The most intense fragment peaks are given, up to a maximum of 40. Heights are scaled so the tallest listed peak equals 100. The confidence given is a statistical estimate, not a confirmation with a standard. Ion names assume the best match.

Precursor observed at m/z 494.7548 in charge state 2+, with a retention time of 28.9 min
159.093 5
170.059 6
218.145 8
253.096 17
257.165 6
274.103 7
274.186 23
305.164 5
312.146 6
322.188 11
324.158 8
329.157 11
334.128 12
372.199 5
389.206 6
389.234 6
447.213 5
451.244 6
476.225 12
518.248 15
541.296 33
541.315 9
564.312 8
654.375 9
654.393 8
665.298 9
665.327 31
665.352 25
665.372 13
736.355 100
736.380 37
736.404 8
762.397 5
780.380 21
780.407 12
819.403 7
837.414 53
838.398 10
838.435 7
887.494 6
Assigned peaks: y3 389.234, y5 665.352, y6 762.397, b3 324.158
ID: EPPFEIEK (0.65)
Neutral mass: 987.495 Da

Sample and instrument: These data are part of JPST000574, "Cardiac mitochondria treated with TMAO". Origin (species): Mus musculus. The sample: run type: fraction series; material: cardiac mitochondria; extract: SDS-PAGE in-gel tryptic digest. The proteins had been digested by trypsin. The spectra were recorded on TripleTOF 5600.